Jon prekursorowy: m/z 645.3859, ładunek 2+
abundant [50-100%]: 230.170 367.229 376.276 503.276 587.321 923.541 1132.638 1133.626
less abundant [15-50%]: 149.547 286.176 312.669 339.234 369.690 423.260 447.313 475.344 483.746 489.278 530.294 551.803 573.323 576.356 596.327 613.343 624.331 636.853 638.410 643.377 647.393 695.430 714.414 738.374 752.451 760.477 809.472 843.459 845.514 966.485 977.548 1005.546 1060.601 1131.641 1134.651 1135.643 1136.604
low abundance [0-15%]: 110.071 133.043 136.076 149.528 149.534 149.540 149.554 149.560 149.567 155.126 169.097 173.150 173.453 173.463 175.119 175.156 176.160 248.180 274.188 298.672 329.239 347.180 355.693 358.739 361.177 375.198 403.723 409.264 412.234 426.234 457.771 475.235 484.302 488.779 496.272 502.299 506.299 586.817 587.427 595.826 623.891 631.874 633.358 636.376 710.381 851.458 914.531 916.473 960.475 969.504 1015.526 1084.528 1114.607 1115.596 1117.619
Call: [TMT6plex]-HYLAEAK[TMT6plex] [very strong, 99%]
PTMs: a TMT 6/10/11-plex tag on the N-terminus and a TMT 6/10/11-plex tag on K7; Molecular formula: C54[13C]8H98N12[15N]2O15; Precursor mass error: +2.1 ppm; Source protein: Choline/ethanolamine kinase (CHKB, Q9Y259)
Annotated peaks: H immonium = 110.071; Y immonium = 136.076; tag ion = 230.170; a1 = 339.234; b1 = 367.229; y1 = 376.276; y2 = 447.313; a2 = 502.299; b2 = 530.294; y3 = 576.356; parent-H2O^2+ = 636.376; b3 = 643.377; y4 = 647.393; b4 = 714.414; y5 = 760.477; b5 = 843.459; y6 = 923.541

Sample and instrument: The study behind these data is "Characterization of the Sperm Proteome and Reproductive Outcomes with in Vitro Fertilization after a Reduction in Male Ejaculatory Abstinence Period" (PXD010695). The sample derives from Homo sapiens. Conditions of this sample: material: sperm from semen; clinical group: normal. Digest: trypsin. The fragmentation method was HCD, and the measurements were made on Orbitrap Fusion.